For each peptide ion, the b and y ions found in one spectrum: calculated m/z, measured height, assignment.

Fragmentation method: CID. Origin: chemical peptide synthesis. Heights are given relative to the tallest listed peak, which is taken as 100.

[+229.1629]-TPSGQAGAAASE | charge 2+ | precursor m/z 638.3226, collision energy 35
[235.092, 34.6] y(2)
[306.130, 23.1] y(3)
[331.218, 34.6] b(1)
[377.167, 38.5] y(4)
[448.204, 7.7] y(5)
[505.225, 26.9] y(6)
[515.303, 15.4] b(3)
[572.324, 11.5] b(4)
[576.262, 34.6] y(7)
[700.383, 30.8] b(5)
[761.342, 7.7] y(9)
[771.420, 30.8] b(6)
[828.441, 15.4] b(7)
[899.478, 100.0] b(8)
[945.427, 42.3] y(11)
[970.516, 96.2] b(9)
[1041.553, 76.9] b(10)

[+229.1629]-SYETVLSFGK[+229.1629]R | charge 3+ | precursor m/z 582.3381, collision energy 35
[175.119, 8.0] y(1)
[295.203, 3.0] y(3)++
[317.202, 11.0] b(1)
[368.737, 11.0] y(4)++
[412.253, 12.0] y(5)++
[468.795, 11.0] y(6)++
[480.266, 13.0] b(2)
[518.329, 12.0] y(7)++
[532.377, 3.0] y(2)
[568.853, 100.0] y(8)++
[589.398, 6.0] y(3)
[609.308, 40.0] b(3)
[633.374, 20.0] y(9)++
[710.356, 44.0] b(4)
[714.906, 31.0] y(10)++
[736.467, 11.0] y(4)
[785.948, 28.0] b(10)++
[809.424, 79.0] b(5)
[823.499, 21.0] y(5)
[922.508, 19.0] b(6)
[936.583, 10.0] y(6)
[1009.540, 12.0] b(7)
[1035.651, 2.0] y(7)
[1136.699, 3.0] y(8)
[1213.630, 2.0] b(9)
[1265.741, 1.0] y(9)

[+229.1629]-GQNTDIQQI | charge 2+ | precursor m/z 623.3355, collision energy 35
[260.160, 22.2] y(2)
[388.219, 24.4] y(3)
[415.250, 17.8] b(2)
[501.303, 6.7] y(4)
[529.293, 8.9] b(3)
[616.330, 4.4] y(5)
[630.341, 8.9] b(4)
[717.378, 2.2] y(6)
[745.368, 22.2] b(5)
[831.421, 2.2] y(7)
[858.452, 100.0] b(6)
[986.510, 73.4] b(7)
[1114.569, 8.9] b(8)

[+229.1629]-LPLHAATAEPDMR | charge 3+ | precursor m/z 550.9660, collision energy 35
[175.119, 3.0] y(1)
[306.159, 72.0] y(2)
[324.145, 3.0] y(5)++
[343.254, 12.0] b(1)
[345.729, 59.0] b(4)++
[381.247, 51.0] b(5)++
[410.187, 2.0] y(7)++
[416.766, 31.0] b(6)++
[421.186, 2.0] y(3)
[440.307, 7.0] b(2)
[445.705, 4.0] y(8)++
[467.290, 15.0] b(7)++
[481.224, 3.0] y(9)++
[502.808, 11.0] b(8)++
[518.239, 23.0] y(4)
[553.391, 8.0] b(3)
[567.329, 35.0] b(9)++
[606.296, 2.0] y(11)++
[615.856, 2.0] b(10)++
[647.282, 18.0] y(5)
[654.822, 7.0] y(12)++
[673.369, 100.0] b(11)++
[690.450, 8.0] b(4)
[718.319, 17.0] y(6)
[738.890, 3.0] b(12)++
[761.487, 4.0] b(5)
[819.367, 22.0] y(7)
[832.524, 2.0] b(6)
[890.404, 17.0] y(8)
[961.441, 14.0] y(9)

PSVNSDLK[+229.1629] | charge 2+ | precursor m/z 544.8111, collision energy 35
[185.092, 10.3] b(2)
[284.160, 12.8] b(3)
[376.276, 100.0] y(1)
[398.203, 23.1] b(4)
[403.234, 7.7] y(5)++
[452.769, 15.4] y(6)++
[485.235, 15.4] b(5)
[489.360, 76.9] y(2)
[496.285, 10.3] y(7)++
[600.262, 35.9] b(6)
[604.387, 48.7] y(3)
[691.419, 64.1] y(4)
[713.346, 10.3] b(7)
[805.462, 74.4] y(5)
[904.530, 25.6] y(6)
[991.562, 10.3] y(7)

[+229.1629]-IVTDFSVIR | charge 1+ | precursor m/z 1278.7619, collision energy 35
[442.323, 6.0] b(2)
[474.303, 2.0] y(4)
[543.370, 4.0] b(3)
[621.372, 100.0] y(5)
[658.397, 38.0] b(4)
[736.399, 4.0] y(6)
[805.466, 17.0] b(5)
[837.446, 2.0] y(7)
[892.498, 36.0] b(6)
[936.515, 3.0] y(8)
[991.566, 43.0] b(7)
[1104.650, 65.0] b(8)

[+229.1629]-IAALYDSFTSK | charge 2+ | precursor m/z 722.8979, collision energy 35
[234.145, 9.0] y(2)
[335.193, 16.0] y(3)
[342.664, 2.0] y(6)++
[343.254, 17.0] b(1)
[414.291, 12.0] b(2)
[482.261, 9.0] y(4)
[485.328, 18.0] b(3)
[516.256, 2.0] y(9)++
[551.774, 9.0] y(10)++
[569.293, 67.0] y(5)
[598.413, 48.0] b(4)
[684.320, 10.0] y(6)
[761.476, 24.0] b(5)
[847.383, 7.0] y(7)
[876.503, 100.0] b(6)
[960.467, 7.0] y(8)
[963.535, 33.0] b(7)
[1031.504, 7.0] y(9)
[1102.542, 17.0] y(10)
[1110.603, 14.0] b(8)
[1211.651, 18.0] b(9)
[1298.683, 5.0] b(10)